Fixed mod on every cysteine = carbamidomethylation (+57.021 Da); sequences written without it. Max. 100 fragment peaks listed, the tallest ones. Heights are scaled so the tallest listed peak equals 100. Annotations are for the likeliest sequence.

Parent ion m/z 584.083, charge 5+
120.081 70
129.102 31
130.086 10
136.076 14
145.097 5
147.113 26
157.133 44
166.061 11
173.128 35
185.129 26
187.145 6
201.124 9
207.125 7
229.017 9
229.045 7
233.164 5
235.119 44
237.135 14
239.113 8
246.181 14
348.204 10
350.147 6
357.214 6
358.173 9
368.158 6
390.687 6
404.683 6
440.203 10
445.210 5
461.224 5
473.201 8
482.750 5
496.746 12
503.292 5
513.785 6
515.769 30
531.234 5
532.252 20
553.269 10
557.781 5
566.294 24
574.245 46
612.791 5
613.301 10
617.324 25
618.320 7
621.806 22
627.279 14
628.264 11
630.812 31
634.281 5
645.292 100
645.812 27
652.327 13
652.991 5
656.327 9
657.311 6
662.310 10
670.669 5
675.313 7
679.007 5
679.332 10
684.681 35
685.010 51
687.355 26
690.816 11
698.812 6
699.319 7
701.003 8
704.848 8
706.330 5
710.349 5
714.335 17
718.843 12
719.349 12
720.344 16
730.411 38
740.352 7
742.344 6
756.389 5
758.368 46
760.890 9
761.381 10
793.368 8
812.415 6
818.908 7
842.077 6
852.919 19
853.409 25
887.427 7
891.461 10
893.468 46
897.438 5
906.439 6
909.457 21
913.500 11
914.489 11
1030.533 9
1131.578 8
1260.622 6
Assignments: imm F = 120.08, y1-H2O = 129.10, y1-NH3 = 130.09, imm Y = 136.08, y1 = 147.11, a2 = 157.13, b2 = 185.13, y2 = 246.18, internal ETH-H2O = 350.15, y3-NH3 = 357.21, internal DKN = 358.17, internal ETH = 368.16, internal DKND = 473.20, y8 2+ = 515.77, y9-NH3 2+ = 557.78, y9 2+ = 566.29, y5 = 617.32, y10-H2O 2+ = 621.81, y10 2+ = 630.81, b17 3+ = 675.31, y11 2+ = 687.36, b12 2+ = 698.81, b12 2+ iso1 = 699.32, y17 3+ = 720.34, y6 = 730.41, b7-H2O = 740.35, b7 = 758.37, y12 2+ = 760.89, b8-H2O = 853.41, y7 = 893.47, y8 = 1030.53, y9 = 1131.58, y10 = 1260.62
Proposed sequence: LATDKNDP[Oxidation]HLCDFIETHYLNEQVK
How sure: toss-up, 55%
Other possibilities: LATDKNDPH[Oxidation]LCDFIETHYLNEQVK, long shot, 10%
Same sequence; the site is what is uncertain.
Observed mass: 2915.379 Da

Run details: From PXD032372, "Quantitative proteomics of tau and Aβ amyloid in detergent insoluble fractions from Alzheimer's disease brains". Sample: Homo sapiens. Recorded for this sample: material: frontal cortex; clinical group: Alzheimer's disease. Protease for the digest: trypsin. MS instrument: Orbitrap Eclipse | fragmentation: HCD.